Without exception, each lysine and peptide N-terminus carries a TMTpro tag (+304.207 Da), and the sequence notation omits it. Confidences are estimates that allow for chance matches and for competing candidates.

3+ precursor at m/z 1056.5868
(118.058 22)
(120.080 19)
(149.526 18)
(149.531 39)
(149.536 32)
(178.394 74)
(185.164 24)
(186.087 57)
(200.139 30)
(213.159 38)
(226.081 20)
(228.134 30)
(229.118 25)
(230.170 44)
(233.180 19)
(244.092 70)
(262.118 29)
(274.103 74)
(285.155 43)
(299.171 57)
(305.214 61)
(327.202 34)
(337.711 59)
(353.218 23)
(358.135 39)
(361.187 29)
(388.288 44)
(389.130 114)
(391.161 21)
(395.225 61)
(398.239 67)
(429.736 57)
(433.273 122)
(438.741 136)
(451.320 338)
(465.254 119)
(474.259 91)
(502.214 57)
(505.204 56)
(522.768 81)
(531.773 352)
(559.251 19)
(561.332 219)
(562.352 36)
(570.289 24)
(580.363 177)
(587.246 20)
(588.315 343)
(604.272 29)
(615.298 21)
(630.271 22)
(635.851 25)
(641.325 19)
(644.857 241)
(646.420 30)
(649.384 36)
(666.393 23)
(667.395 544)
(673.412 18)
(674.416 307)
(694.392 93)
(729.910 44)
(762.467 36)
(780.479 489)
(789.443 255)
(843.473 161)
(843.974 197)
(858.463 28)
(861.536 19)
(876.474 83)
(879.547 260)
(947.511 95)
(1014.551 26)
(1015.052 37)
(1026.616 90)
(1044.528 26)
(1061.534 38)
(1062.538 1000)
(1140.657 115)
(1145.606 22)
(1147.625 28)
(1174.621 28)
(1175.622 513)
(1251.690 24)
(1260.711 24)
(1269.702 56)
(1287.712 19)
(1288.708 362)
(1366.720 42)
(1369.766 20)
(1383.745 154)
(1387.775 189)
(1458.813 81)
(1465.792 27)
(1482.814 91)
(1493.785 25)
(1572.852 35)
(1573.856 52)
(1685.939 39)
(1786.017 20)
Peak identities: 451.320 -> y_1 +K, 580.363 -> y_2 +E, 667.395 -> y_3 +S, 780.479 -> y_4 +L, 879.547 -> y_5 +V, 1026.616 -> y_6 +F, 1140.657 -> y_7 +N, 1269.702 -> y_8 +E, 1383.745 -> y_9 +N, 1482.814 -> y_10 +V, 433.273 -> b_1 +Q, 561.332 -> b_2 +Q, 674.416 -> b_3 +I, 789.443 -> b_4 +D, 876.474 -> b_5 +S, 947.511 -> b_6 +A, 1062.538 -> b_7 +D, 1175.622 -> b_8 +L, 1288.708 -> b_9 +L, 1387.775 -> b_10 +V, 1458.813 -> b_11 +A, 1572.852 -> b_12 +N, 1685.939 -> b_13 +L, 562.352 -> y_2-H2O, 649.384 -> y_3-H2O, 762.467 -> y_4-H2O, 861.536 -> y_5-H2O, 1251.690 -> y_8-H2O, 1366.720 -> y_9-NH3, 1465.792 -> y_10-NH3, 858.463 -> b_5-H2O, 1044.528 -> b_7-H2O, 1369.766 -> b_10-H2O, 646.420 -> a_3, 1147.625 -> a_8, 1260.711 -> a_9, 185.164 -> internal LV-CO, 186.087 -> internal AN, 200.139 -> internal NL-CO, 213.159 -> internal LV, 226.081 -> internal NE-H2O, 228.134 -> internal NL, 229.118 -> internal ID, 244.092 -> internal NE, 262.118 -> internal NF, 274.103 -> internal DSA, 285.155 -> internal VAN, 299.171 -> internal ANL, 327.202 -> internal NLV, 358.135 -> internal NEN, 361.187 -> internal NFV, 389.130 -> internal DSAD, 391.161 -> internal ENF, 398.239 -> internal LVAN, 505.204 -> internal NENF, 120.080 -> Imm-F, 305.214 -> intact tag, 1573.856 -> b_12 isotope
Leading candidate: QQIDSADLLVANLVNENFVLSEK (99%)
Modifications: only the fixed ones | Elemental formula: C128[13C]14H233N31[15N]4O45 | Calculated monoisotopic mass: 3166.7371 Da | Bond coverage: 22 of 22 | Protein's organism: Saccharomyces cerevisiae

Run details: Species sampled: Saccharomyces cerevisiae. Sample conditions: strain: W303; material: cells; genotype: wild type; medium: YEPD (yeast extract, peptone, glucose); method: TMT isobaric labelling. The peptides come from proteins digested with trypsin. Fragmentation method: HCD.